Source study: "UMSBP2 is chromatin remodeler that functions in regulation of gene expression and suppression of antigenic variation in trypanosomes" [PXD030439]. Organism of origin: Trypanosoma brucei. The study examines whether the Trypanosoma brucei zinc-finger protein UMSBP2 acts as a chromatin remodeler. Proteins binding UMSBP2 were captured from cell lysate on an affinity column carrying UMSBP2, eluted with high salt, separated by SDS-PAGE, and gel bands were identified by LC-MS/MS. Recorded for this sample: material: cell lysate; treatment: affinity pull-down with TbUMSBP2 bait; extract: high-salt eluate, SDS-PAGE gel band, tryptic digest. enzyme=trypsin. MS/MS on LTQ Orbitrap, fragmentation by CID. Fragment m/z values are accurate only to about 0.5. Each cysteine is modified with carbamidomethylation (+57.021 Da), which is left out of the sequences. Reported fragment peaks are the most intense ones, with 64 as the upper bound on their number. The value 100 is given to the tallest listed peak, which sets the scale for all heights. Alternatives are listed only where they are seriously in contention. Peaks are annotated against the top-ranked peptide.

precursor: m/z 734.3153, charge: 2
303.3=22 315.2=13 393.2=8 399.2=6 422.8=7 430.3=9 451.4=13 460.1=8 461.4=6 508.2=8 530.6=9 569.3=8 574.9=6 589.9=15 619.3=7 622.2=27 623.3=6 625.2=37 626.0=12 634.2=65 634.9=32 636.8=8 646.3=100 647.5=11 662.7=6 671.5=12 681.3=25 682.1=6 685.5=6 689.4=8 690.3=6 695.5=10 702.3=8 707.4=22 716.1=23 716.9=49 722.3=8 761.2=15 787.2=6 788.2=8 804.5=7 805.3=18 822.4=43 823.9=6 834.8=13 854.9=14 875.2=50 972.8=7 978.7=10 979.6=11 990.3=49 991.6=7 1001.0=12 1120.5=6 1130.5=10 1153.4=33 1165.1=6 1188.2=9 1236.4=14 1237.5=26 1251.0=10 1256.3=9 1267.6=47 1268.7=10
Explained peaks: 303.3 is y3; 315.2 is b3; 460.1 is b4-18; 461.4 is b4-17; 634.2 is y11^2; 646.3 is y6; 647.5 is y6 13C; 689.4 is b6-18; 707.4 is b6; 761.2 is y7; 804.5 is b7-18; 805.3 is b7-17; 822.4 is b7; 875.2 is y8; 990.3 is y9; 1153.4 is y10; 1236.4 is b11; 1267.6 is y11; 1268.7 is y11 13C
Possible peptides:
#1 TVNYDNDPDMAGR - high
Precursor error: +4.4 ppm; Intensity explained: 50%; Precursor neutral mass: 1466.616 Da; Residues whose order the peaks leave open: T1-V2, P8-M10, G12-R13